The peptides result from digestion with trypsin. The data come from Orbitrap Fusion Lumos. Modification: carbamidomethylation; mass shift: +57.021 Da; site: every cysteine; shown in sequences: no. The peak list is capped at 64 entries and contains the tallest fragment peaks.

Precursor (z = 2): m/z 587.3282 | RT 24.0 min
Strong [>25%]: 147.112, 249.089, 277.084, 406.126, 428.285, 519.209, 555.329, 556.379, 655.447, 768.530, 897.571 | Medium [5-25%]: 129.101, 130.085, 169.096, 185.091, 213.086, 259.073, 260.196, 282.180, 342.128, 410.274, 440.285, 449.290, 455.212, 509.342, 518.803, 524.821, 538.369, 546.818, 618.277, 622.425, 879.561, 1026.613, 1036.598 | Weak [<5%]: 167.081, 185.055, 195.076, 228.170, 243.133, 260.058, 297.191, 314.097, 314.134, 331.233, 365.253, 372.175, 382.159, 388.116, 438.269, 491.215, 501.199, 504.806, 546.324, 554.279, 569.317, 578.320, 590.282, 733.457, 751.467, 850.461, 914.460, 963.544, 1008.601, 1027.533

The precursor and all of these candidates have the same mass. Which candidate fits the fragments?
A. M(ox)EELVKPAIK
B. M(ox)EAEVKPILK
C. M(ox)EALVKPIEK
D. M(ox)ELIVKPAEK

(A)
Matched b and y ions stand at 15 for A, 8 for B, 6 for C and 6 for D.

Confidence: 0.99
Assignments: 428.285 y4 | 406.126 b3 | 897.571 y8 | 768.530 y7 | 556.379 y5 | 655.447 y6 | 277.084 b2 | 555.329 precursor-CH4SO(2+) | 147.112 y1 | 249.089 a2 | 519.209 b4 | 410.274 y4-H2O | 129.101 y1-H2O | 259.073 b2-H2O | 342.128 b3-CH4SO | 130.085 y1-NH3 | 282.180 PAI internal | 260.196 y2 | 213.086 b2-CH4SO | 1026.613 y9 | 169.096 PA internal | 455.212 b4-CH4SO | 618.277 b5 | 879.561 y8-H2O | 449.290 y8(2+) | 440.285 y8-H2O(2+) | 554.279 b5-CH4SO | 914.460 b8 | 331.233 y3 | 243.133 EL internal | 388.116 b3-H2O | 491.215 a4 | 590.282 a5 | 963.544 b9-CH4SO | 1008.601 y9-H2O | 228.170 VK internal | 372.175 EEL internal | 297.191 KPA internal | 578.320 precursor-H2O(2+) | 850.461 b8-CH4SO | 504.806 y9-H2O(2+) | 501.199 b4-H2O